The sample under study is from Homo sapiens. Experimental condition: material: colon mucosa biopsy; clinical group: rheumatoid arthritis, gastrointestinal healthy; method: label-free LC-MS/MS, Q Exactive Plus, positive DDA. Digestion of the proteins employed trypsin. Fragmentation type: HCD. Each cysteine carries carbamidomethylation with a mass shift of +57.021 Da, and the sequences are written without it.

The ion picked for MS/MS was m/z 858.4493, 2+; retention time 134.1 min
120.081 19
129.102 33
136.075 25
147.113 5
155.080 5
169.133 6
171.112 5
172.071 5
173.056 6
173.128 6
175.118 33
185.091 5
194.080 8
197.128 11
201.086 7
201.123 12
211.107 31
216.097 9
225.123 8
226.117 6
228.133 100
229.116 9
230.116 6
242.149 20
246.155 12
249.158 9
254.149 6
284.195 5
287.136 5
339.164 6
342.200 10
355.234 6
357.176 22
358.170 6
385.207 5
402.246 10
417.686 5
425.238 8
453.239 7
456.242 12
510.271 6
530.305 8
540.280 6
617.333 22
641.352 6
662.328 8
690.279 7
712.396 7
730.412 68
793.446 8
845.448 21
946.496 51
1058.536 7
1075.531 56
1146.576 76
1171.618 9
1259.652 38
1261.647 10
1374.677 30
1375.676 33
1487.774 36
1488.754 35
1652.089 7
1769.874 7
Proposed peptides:
* VQLDLAETDLSQGVAR at M+1 [90%]
Molecular formula: C72H123N21O27 | Backbone bonds with an ion: 13 of 15 | Organism: Homo sapiens
Labelled peaks:
* 171.112 = int VA
* 173.128 = int LS-CO
* 175.118 = y1
* 201.086 = int AE
* 201.123 = int LS
* 211.107 = b2-NH3
* 216.097 = int SQ
* 228.133 = b2
* 229.116 = int LD
* 242.149 = int QL
* 246.155 = y2
* 342.200 = int LDL
* 357.176 = int QLD
* 402.246 = y4
* 456.242 = b4
* 530.305 = y5
* 617.333 = y6
* 712.396 = y7-H2O
* 730.412 = y7
* 845.448 = y8
* 946.496 = y9
* 1075.531 = y10
* 1146.576 = y11
* 1259.652 = y12
* 1374.677 = y13
* 1375.676 = y13 isotope
* 1487.774 = y14